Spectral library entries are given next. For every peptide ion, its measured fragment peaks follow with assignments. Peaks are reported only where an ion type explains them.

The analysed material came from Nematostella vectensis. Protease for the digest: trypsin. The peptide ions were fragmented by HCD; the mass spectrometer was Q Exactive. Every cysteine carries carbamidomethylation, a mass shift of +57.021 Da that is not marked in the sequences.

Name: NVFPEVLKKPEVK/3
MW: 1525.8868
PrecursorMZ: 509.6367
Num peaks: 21
120.0810 64 immonium F
129.1024 32 y1-H2O
130.0863 9 y1-NH3
147.1127 16 y1
186.1237 100 a2
214.1185 21 b2
246.1813 20 y2
326.1720 15 int(PEV)
374.1706 7 int(FPE)
470.8109 6 y8++
472.2766 17 y4
574.8534 8 y10-H2O++
583.8607 70 y10++
600.3713 11 y5
648.3912 7 y11-H2O++
657.3949 44 y11++
695.4471 6 int(PEVLKK)
728.4655 8 y6
841.5516 10 y7
940.6176 8 y8
1069.6558 7 y9
ID confidence: 99%

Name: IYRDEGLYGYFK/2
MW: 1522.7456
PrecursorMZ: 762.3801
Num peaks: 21
120.0810 64 immonium F
129.1025 68 y1-H2O
130.0863 39 y1-NH3
136.0757 100 immonium Y
147.1128 66 y1
249.1599 5 a2
276.1718 8 y2-H2O
294.1812 54 y2
457.2437 4 y3
514.2626 12 y4
548.2893 4 b4
677.3268 16 b5
734.3488 4 b6
847.4252 16 b7
1010.4889 5 b8
1067.5154 30 b9
1202.5875 25 a10
1230.5752 32 b10
1349.6475 12 a11
1350.6439 13 a11 13C
1377.6650 16 b11
ID confidence: 99%

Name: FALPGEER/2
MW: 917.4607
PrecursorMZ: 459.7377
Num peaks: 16
70.0659 21 immonium P
84.0452 1 immonium E-H2O
86.0970 100 immonium L/I
120.0810 36 immonium F
175.1190 12 y1
191.1180 28 a2
219.1127 59 b2
294.1423 35 y5++
304.1606 10 y2
332.1953 3 b3
350.6846 6 y6++
490.2237 6 y4
570.2541 3 y5-NH3
587.2783 63 y5
700.3598 7 y6
771.4020 1 y7
ID confidence: 99%

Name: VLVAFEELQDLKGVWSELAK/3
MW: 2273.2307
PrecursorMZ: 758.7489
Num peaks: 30
159.0922 5 immonium W
171.1127 6 int(VA)
185.1648 96 a2
201.1245 4 y2-NH3
213.1597 100 b2
218.1496 16 y2
259.0921 4 int(EE)
277.1181 12 int(FE)
284.1974 5 int(LVA)
312.2274 23 b3
318.1810 6 int(VAF)
331.2337 9 y3
383.2638 4 b4
406.1599 11 int(FEE)
477.1961 4 int(AFEE)
547.3082 6 y5
733.3898 17 y6
743.9130 5 y13++
808.4396 16 y14++
872.9600 11 y15++
873.4605 17 y15++ 13C
889.4803 26 y8
946.4916 29 y16++
946.9926 39 y16++ 13C
982.0105 46 y17++
1017.5703 11 y9
1031.5490 41 y18++
1130.6530 14 y10
1245.6757 13 y11
1373.7518 4 y12
ID confidence: 99%

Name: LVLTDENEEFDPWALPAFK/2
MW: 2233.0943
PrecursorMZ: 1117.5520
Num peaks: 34
169.0972 6 int(PA)
185.1649 15 a2
213.1595 27 b2
215.1390 5 int(LT)
244.0928 3 int(EN)
294.1810 14 y2
296.1964 10 int(VLT-H2O)
312.1550 3 int(LTD-H2O)
314.2065 4 int(VLT)
316.1664 6 int(PAF)
326.2436 5 b3
330.1657 4 int(LTD)
346.1236 3 int(TDE)
355.1759 5 int(PWA)
365.2223 4 y3
427.2901 3 b4
459.2082 3 int(LTDE)
462.2710 100 y4
468.2579 3 int(PWAL)
575.3561 17 y5
646.3914 10 y6
895.4067 3 y15-H2O++
914.4495 4 b8
929.5237 43 y8
1043.4835 3 b9
1044.5558 12 y9
1191.6133 11 y10
1305.5842 3 b11
1320.6661 10 y11
1449.7103 5 y12
1563.7434 7 y13
1692.7892 3 y14
1807.8135 4 y15
1908.8611 3 y16
ID confidence: 99%

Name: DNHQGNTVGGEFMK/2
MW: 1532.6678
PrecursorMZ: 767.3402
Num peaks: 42
110.0716 100 immonium H
120.0808 49 immonium F
129.1022 48 y1-H2O
130.0864 38 y1-NH3
147.1125 50 y1
244.0922 7 int(GGE)
252.1085 14 int(NH)
260.1424 6 y2-H2O
266.1244 21 int(HQ)
278.1523 32 y2
339.1413 7 a3
349.1250 47 b3-H2O
350.1067 24 b3-NH3
367.1354 57 b3
380.1694 6 int(NHQ)
384.1599 23 b7++
425.2228 38 y3
478.1667 19 b4-NH3
495.1950 27 b4
552.2162 7 b5
554.2617 6 y4
611.2847 13 y5
644.2882 4 y12-NH3++
652.8083 46 y12++
666.2596 7 b6
668.3081 57 y6
709.8240 6 y13++
749.2952 5 b7-H2O
758.8282 38 parent-NH3++
848.3574 5 b8-H2O
849.3576 7 b8-NH3
866.3821 5 b8
868.4215 7 y8
982.4634 6 y9
1039.4871 76 y10
1092.4348 6 b11-NH3
1109.4550 13 b11
1149.5417 6 y11-H2O
1150.5212 22 y11-NH3
1167.5332 26 y11
1239.5115 4 b12-NH3
1256.5046 13 b12
ID confidence: 99%